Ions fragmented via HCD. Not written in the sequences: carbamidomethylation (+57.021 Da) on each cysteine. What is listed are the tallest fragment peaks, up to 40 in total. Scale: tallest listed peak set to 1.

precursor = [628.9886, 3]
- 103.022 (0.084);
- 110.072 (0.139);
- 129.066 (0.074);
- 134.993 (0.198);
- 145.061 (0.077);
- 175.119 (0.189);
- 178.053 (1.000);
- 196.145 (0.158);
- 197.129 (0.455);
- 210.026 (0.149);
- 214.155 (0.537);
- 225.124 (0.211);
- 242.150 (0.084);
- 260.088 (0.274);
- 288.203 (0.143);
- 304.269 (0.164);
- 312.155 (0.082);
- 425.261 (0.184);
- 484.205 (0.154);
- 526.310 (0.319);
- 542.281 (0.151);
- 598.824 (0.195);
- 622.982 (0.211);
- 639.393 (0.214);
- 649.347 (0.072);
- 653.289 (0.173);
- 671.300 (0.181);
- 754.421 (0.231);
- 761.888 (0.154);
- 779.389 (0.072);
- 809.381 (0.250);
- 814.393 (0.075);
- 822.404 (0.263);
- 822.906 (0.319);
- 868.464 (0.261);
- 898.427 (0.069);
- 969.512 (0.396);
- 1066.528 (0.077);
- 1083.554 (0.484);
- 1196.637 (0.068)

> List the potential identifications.
1. QLSGDSTLNTNDLTHLR (confident)

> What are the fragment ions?
175.119,y1
288.203,y2
425.261,y3
526.310,y4
639.393,y5
754.421,y6
868.464,y7
969.512,y8
1083.554,y9
542.281,y9++
1196.637,y10
598.824,y10++
649.347,y11++
822.404,y15++
242.150,b2
1066.528,y9-NH3
225.124,b2-NH3
312.155,b3-NH3
484.205,b5-NH3
671.300,b7-H2O
898.427,b9-H2O
214.155,a2
622.982,p-H2O+++
145.061,internal SG
260.088,internal SGD
110.072,imm(H)
822.906,y15++ M+1

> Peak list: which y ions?
y1, y2, y3, y4, y5, y6, y7, y8, y9, y10, y11 and y15.

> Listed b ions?
b2.

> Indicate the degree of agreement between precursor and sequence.
m/z (calc) = 628.9852; error = +5.4 ppm.